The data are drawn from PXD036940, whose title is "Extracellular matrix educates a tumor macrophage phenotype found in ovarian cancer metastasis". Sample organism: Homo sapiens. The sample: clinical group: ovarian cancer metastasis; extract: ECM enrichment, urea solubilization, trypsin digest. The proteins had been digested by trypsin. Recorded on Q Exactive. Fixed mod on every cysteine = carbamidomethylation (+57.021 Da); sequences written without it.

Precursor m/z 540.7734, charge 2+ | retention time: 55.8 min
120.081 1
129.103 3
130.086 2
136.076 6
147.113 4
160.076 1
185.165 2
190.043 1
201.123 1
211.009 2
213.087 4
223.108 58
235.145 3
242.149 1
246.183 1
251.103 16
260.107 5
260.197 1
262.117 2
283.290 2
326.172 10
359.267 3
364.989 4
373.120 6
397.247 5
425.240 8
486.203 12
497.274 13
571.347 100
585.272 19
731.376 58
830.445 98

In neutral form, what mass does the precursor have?
The m/z less the proton mass (1.00728), all multiplied by 2, is 1079.532 Da.

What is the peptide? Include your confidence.
SYVCPDLVK (confident)

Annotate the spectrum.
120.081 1 ?
129.103 3 y1-H2O
130.086 2 y1-NH3
136.076 6 immonium Y
147.113 4 y1
160.076 1 ?
185.165 2 ?
190.043 1 ?
201.123 1 ?
211.009 2 ?
213.087 4 int. PD
223.108 58 a2
235.145 3 ?
242.149 1 ?
246.183 1 y2
251.103 16 b2
260.107 5 int. VC
260.197 1 ?
262.117 2 ?
283.290 2 ?
326.172 10 int. PDL
359.267 3 y3
364.989 4 ?
373.120 6 int. CPD
397.247 5 ?
425.240 8 int. PDLV
486.203 12 int. CPDL
497.274 13 ?
571.347 100 y5
585.272 19 ?
731.376 58 y6
830.445 98 y7

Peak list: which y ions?
y1, y2, y3, y5, y6 and y7.

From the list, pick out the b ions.
b2.